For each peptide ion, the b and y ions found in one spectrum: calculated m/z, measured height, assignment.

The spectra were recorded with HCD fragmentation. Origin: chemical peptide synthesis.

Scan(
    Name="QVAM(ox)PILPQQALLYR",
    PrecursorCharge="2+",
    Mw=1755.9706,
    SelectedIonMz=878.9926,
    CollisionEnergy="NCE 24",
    ions={175.119: (5, "y1"), 228.134: (13, "b2"), 299.171: (16, "b3"), 338.182: (8, "y2"), 446.207: (47, "b4"), 451.266: (7, "y3"), 494.782: (1, "y8^2+"), 543.260: (1, "b5"), 551.324: (2, "y9^2+"), 564.350: (4, "y4"), 635.388: (3, "y5"), 656.393: (41, "y11^2+"), 729.911: (18, "y12^2+"), 763.446: (2, "y6"), 765.429: (11, "y13^2+"), 769.428: (20, "b7"), 814.963: (1, "y14^2+"), 891.505: (2, "y7"), 988.557: (97, "y8"), 1101.641: (31, "y9"), 1214.726: (5, "y10"), 1306.719: (2, "b12"), 1311.778: (100, "y11"), 1419.803: (1, "b13"), 1458.814: (7, "y12"), 1529.851: (10, "y13")}
)

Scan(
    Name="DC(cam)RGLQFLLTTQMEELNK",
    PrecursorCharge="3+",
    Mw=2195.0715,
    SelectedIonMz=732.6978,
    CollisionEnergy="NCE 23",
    ions={147.113: (20, "y1"), 261.156: (47, "y2"), 374.240: (23, "y3"), 439.203: (40, "b7^2+"), 446.216: (7, "y7^2+"), 495.745: (97, "b8^2+"), 496.740: (40, "y8^2+"), 503.282: (30, "y4"), 547.263: (30, "y9^2+"), 552.287: (83, "b9^2+"), 602.811: (60, "b10^2+"), 603.805: (33, "y10^2+"), 632.325: (40, "y5"), 653.335: (3, "b11^2+"), 660.347: (7, "y11^2+"), 717.364: (20, "b12^2+"), 730.330: (27, "b6"), 733.882: (100, "y12^2+"), 763.365: (73, "y6"), 782.884: (20, "b13^2+"), 847.405: (10, "b14^2+"), 877.398: (40, "b7"), 891.424: (63, "y7"), 911.927: (20, "b15^2+"), 968.469: (13, "b16^2+"), 990.483: (67, "b8"), 992.472: (87, "y8"), 1093.519: (97, "y9"), 1103.567: (53, "b9"), 1204.614: (23, "b10"), 1206.604: (50, "y10")}
)

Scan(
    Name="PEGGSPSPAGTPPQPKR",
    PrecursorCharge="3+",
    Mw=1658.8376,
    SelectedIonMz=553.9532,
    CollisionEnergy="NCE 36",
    ions={175.119: (11, "y1"), 227.103: (15, "b2"), 284.124: (5, "b3"), 313.193: (20, "y5^2+"), 341.146: (3, "b4"), 361.719: (62, "y6^2+"), 400.267: (21, "y3"), 428.178: (17, "b5"), 524.799: (9, "y10^2+"), 525.230: (2, "b6"), 528.325: (5, "y4"), 612.262: (27, "b7"), 616.841: (4, "y12^2+"), 625.378: (55, "y5"), 722.431: (100, "y6"), 780.352: (3, "b9"), 823.478: (4, "y7"), 837.374: (6, "b10"), 880.500: (24, "y8"), 938.421: (2, "b11"), 951.537: (10, "y9"), 1048.590: (10, "y10"), 1135.622: (2, "y11")}
)

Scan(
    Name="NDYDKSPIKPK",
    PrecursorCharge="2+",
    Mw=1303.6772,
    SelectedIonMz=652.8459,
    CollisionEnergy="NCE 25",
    ions={147.113: (4, "y1"), 230.077: (16, "b2"), 244.166: (100, "y2"), 372.261: (12, "y3"), 393.140: (15, "b3"), 399.266: (1, "y7^2+"), 508.167: (20, "b4"), 531.267: (2, "b9^2+"), 538.311: (46, "y9^2+"), 579.793: (9, "b10^2+"), 582.397: (18, "y5"), 595.824: (10, "y10^2+"), 636.262: (12, "b5"), 669.429: (24, "y6"), 723.294: (28, "b6"), 797.524: (18, "y7"), 912.551: (16, "y8"), 933.431: (18, "b8"), 1061.526: (48, "b9"), 1075.615: (8, "y9")}
)